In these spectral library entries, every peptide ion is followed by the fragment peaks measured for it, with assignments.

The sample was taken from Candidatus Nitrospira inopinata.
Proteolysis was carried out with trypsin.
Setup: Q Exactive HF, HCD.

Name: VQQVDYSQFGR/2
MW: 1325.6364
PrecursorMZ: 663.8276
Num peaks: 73
96.930 1
101.072 7 Imm-Q
107.937 1
110.072 8
112.088 2 Imm-R-NH3
115.088 1
116.072 1
117.103 17
120.081 2 Imm-F
122.165 1
127.087 5
129.066 1
129.103 4
136.076 7 Imm-Y
146.093 1
157.109 1 y1-H2O
158.093 2 y1-NH3
161.570 1
175.119 11 y1
178.054 10
180.049 2
182.130 2
183.113 3
194.082 4
200.140 7 a2
210.026 3
210.125 1 b2-H2O
211.108 12 b2-NH3
217.138 1
228.135 30 b2
232.141 5 y2
239.114 3
240.098 5
242.982 2
243.110 1
245.124 2
245.162 1
251.103 1 internal YS
257.125 3 internal QQ
272.173 1
303.426 2
311.171 1
316.163 1
325.151 1
326.136 1
328.199 1 a3
338.183 1 b3-H2O
339.167 5 b3-NH3
343.161 2 internal QVD
356.193 13 b3
362.182 2 y3-NH3
379.210 4 y3
454.193 2
507.268 4 y4
541.258 7 y9-H2O^2+
577.314 43
591.805 1
594.301 12 y5
596.773 3
603.294 8
605.287 9 y10-H2O^2+
621.334 1
628.290 1
638.002 1
646.299 100
757.364 23 y6
872.391 30 y7
971.460 23 y8
1081.508 5 y9-H2O
1082.494 9 y9-NH3
1099.519 33 y9
1193.523 1
1210.553 5 y10-NH3
Estimated probability: 0.99

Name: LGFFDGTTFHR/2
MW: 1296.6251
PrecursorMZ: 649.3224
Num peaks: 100
95.050 2
99.045 2
101.072 6
104.054 4
110.072 6 Imm-H
111.045 6
112.087 3 Imm-R-NH3
115.087 6
116.071 3
120.081 100 Imm-F
127.087 7
129.103 4
133.086 17
134.994 2
136.076 5
137.060 3
143.082 9
143.118 2 a2
155.071 10
158.093 2 y1-NH3
159.092 2
160.043 3
170.093 5
171.113 7 b2
173.129 2
175.119 31 y1
177.103 8 internal GF-CO
177.113 4
178.054 14
179.038 13
181.034 2
199.097 5
201.123 2
205.098 5 internal GF
210.026 11
211.002 18
212.022 2
213.005 2
217.118 2
218.096 2
223.987 2
224.995 2
226.119 5
241.998 6
242.150 12
242.982 8
243.123 3
243.995 3
244.130 2
244.978 5
249.123 2 internal TF
256.967 2
263.103 2 internal FD
267.150 11
273.160 5
286.115 4
287.151 2
295.150 3 y2-NH3
301.005 7
303.418 2
312.178 6 y2
318.182 10 b3
325.188 2
359.685 3 y6^2+
379.925 2
410.173 2 internal FFD
417.201 2 y7^2+
437.255 3
459.247 5 y3
463.283 5
467.195 2 internal GFFD
477.243 6
481.729 3 y8-H2O^2+
490.734 7 y8^2+
560.295 7 y4
564.268 2 y9^2+
570.794 21
592.778 2 y10^2+
627.373 11
628.310 6
640.365 5
641.298 6
659.384 2
661.342 4 y5
700.352 2 y6-H2O
718.364 35 y6
750.339 2
807.361 8
814.916 4
816.367 2 y7-NH3
833.391 35 y7
908.411 6
908.535 3
925.561 4
936.954 2
962.450 3 y8-H2O
980.461 26 y8
1055.473 3
1127.534 2 y9
1184.551 6 y10
Estimated probability: 0.99

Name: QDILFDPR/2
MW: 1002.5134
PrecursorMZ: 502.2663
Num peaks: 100
70.066 10 Imm-P
72.082 6
74.061 3
77.018 3
84.045 8 Imm-Q-NH3
84.082 11
86.097 46 Imm-L/I
87.056 1
90.056 2
92.017 1
101.072 5 a1
102.056 3
104.053 2
110.072 7
112.087 2 Imm-R-NH3
115.087 2
116.071 13
120.081 8 Imm-F
127.087 12
128.071 5
129.066 1
129.103 5
136.076 2
144.077 2
155.082 1
157.097 3
157.134 1
158.093 2 y1-NH3
159.092 4
160.043 1
172.072 7
173.056 3
173.129 2
175.119 21 y1
178.054 2
181.061 2
183.034 2
185.129 1
187.072 1
187.108 2
187.144 2
198.088 3
199.071 2
199.181 3 internal IL-CO
201.087 2
201.123 2
207.113 1
209.140 1
212.103 2
215.114 2
215.139 1
216.098 2 a2
226.083 9 b2-H2O
227.067 4 b2-NH3
227.176 2 internal IL
233.165 1
237.135 1
240.135 3
244.093 10 b2
254.162 2 y2-H2O
255.145 6 y2-NH3
258.145 1
260.041 1
272.172 100 y2
285.156 1
286.140 3
288.203 3
294.145 1
297.156 2
300.131 1
303.409 1
311.172 1
312.156 3
315.166 2
339.167 6 b3-H2O
340.150 3 b3-NH3
351.167 1
357.177 6 b3
358.097 5
372.167 2
376.188 1 internal LFD
387.200 1 y3
389.251 4
425.237 1
452.252 3 b4-H2O
458.251 5
471.182 1
520.292 3
534.268 4 y4
573.280 2
591.291 4
621.340 3
647.351 4 y5
702.324 1
714.346 4 b6-H2O
719.348 3
760.439 2 y6
789.353 3
818.417 1
902.437 2
Estimated probability: 0.99

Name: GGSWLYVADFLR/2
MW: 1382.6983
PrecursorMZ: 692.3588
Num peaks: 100
98.160 4
110.072 2
110.725 2
111.045 2
112.088 2 Imm-R-NH3
115.087 8
116.071 3
120.081 14 Imm-F
127.087 17
129.103 6
130.066 5
132.081 2
133.086 12
136.076 4 Imm-Y
143.082 3
157.098 4
158.093 2 y1-NH3
159.092 48 Imm-W
175.119 26 y1
177.113 3
183.113 2
184.072 2 b3-H2O
187.087 5
202.083 4 b3
210.026 2
211.087 4
214.120 2
215.114 6
228.114 8
228.135 2
235.145 2
246.124 7 internal SW-CO
249.160 3 internal LY-CO
255.149 4
256.109 5 internal SW-H2O
261.160 2 internal FL
270.145 5
270.181 3
271.177 4 y2-NH3
272.137 3
272.173 43
274.119 9 internal SW
277.157 2 internal LY
288.204 3 y2
297.157 2
300.172 6 internal WL
303.418 3
313.130 2
315.167 2
332.145 3
334.140 2 internal ADF
342.157 11
342.179 2
352.141 3
354.179 3
360.167 15 a4
369.193 3 internal SWL-H2O
370.152 12 b4-H2O
371.205 4
387.203 2 internal SWL
388.162 6 b4
410.220 2
418.246 2 y3-NH3
428.231 5
435.272 30 y3
438.215 4
447.225 2 internal ADFL
449.204 1 internal YVAD
455.241 4
456.224 3
473.252 9 a5
483.236 7 b5-H2O
501.245 3 b5
532.290 2 y4-H2O
533.216 1
550.300 11 y4
621.337 27 y5
636.316 2
646.301 3 b6-H2O
679.360 1
720.405 41 y6
760.434 2
818.452 3
821.429 2
866.444 2 y7-NH3
875.478 2
883.469 100 y7
932.497 5
934.519 2
967.496 3
996.553 44 y8
1031.577 2
1048.598 3
1060.600 2
1103.594 3
1129.586 2
1134.631 2
1146.609 3
1176.564 3
1182.635 2 y9
Estimated probability: 0.99

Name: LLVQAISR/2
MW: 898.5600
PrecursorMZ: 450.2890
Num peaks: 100
63.813 2
70.066 9
72.082 36 Imm-V
74.820 2
84.045 2 Imm-Q-NH3
84.082 3
85.011 2
86.036 3
86.097 100 Imm-L/I
92.017 3
101.072 4 Imm-Q
102.056 2
110.072 17
112.087 3 Imm-R-NH3
115.087 2
116.071 3
117.103 5
120.081 3
127.087 4
129.103 3
136.076 6
144.048 1
147.113 1
148.955 2
157.109 1 y1-H2O
158.093 3 y1-NH3
173.092 4
175.119 17 y1
178.054 5
180.927 1
183.113 1
185.129 1 internal AI
185.165 7 internal LV-CO
190.119 2
199.181 71 a2
200.103 2 internal QA
210.026 3
211.108 4
213.160 3 internal LV
222.656 1
223.156 2
227.176 48 b2
228.135 9 internal VQ
239.965 1
245.125 4 y2-NH3
249.099 1
251.151 2
262.151 6 y2
267.111 2
272.173 6
278.664 7 y5-H2O^2+
281.223 1
287.670 2 y5^2+
299.172 6 internal VQA
301.672 2
303.417 1
303.695 1
310.115 2
311.118 2
313.186 2 internal QAI
317.694 2
326.245 2 b3
328.691 1 y6-NH3^2+
337.072 2
337.204 3 y6^2+
341.219 1 internal LVQ
354.098 2
360.243 1
362.741 2
363.242 2
363.690 2
363.743 4
375.236 9 y3
412.256 2 internal LVQA
419.258 1
428.261 1 y4-H2O
429.246 1 y4-NH3
441.253 1
446.273 31 y4
472.326 2
473.328 4
474.331 6
497.319 2
498.304 4
539.294 1
556.322 5 y5-H2O
557.304 9 y5-NH3
574.332 45 y5
583.395 2
586.412 2
587.414 4
588.418 4
611.389 7
638.362 1
655.388 1 y6-H2O
656.374 1 y6-NH3
673.400 59 y6
682.463 2
710.456 2
786.484 8 y7
Estimated probability: 0.99

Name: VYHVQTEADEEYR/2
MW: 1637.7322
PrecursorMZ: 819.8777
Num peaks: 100
126.717 2
129.103 1
136.076 10 Imm-Y
137.724 2
138.067 4
158.093 3 y1-NH3
164.119 2
166.062 2
175.120 22 y1
178.054 4
204.840 2
209.140 19 internal HV-CO
210.026 3
228.135 1 internal VQ
235.145 6 a2
237.135 21 internal HV
240.135 2
258.091 3
260.042 3
273.136 2 internal YH-CO
275.118 2
284.104 2
301.130 12 internal YH
303.427 2
318.124 2
321.156 2 y2-NH3
329.126 3
338.183 19 y2
347.184 6
356.209 4
365.194 3 internal HVQ
372.171 2
382.189 8 b3-H2O
400.199 84 b3
415.177 17
417.175 2
428.193 4
432.204 14
433.207 16
434.202 2
467.226 4 y3
471.273 5 a4
499.267 12 b4
516.295 1
528.259 2 internal YHVQ
545.221 1
556.251 1
560.267 2
578.259 1 y4-H2O
596.269 19 y4
599.328 1 a5
605.289 2
617.384 1
618.384 3
627.326 6 b5
644.364 2
661.393 3
679.801 4 y11-H2O^2+
680.299 4 y11-NH3^2+
688.741 1
688.809 39 y11^2+
710.364 2 b6-H2O
711.292 3 y5
711.354 1 b6-NH3
728.374 3 b6
732.355 2
733.411 8
758.335 2
759.393 13
761.337 2 y12-H2O^2+
770.340 6 y12^2+
775.373 2
776.374 66
781.354 1
782.333 11 y6
784.354 1
785.370 5
797.909 1
798.440 2
801.368 2
802.358 100
810.865 3 precursor-H2O^2+
811.442 1
857.416 2 b7
893.365 1 y7-H2O
911.376 11 y7
928.456 1 b8
994.418 1 y8-H2O
1012.424 30 y8
1039.432 1
1043.482 2 b9
1105.450 2
1122.473 14 y9-H2O
1123.460 18 y9-NH3
1140.484 55 y9
1204.520 1
1221.543 2 y10-H2O
1239.552 52 y10
1301.566 2 b11
1376.611 8 y11
Estimated probability: 0.99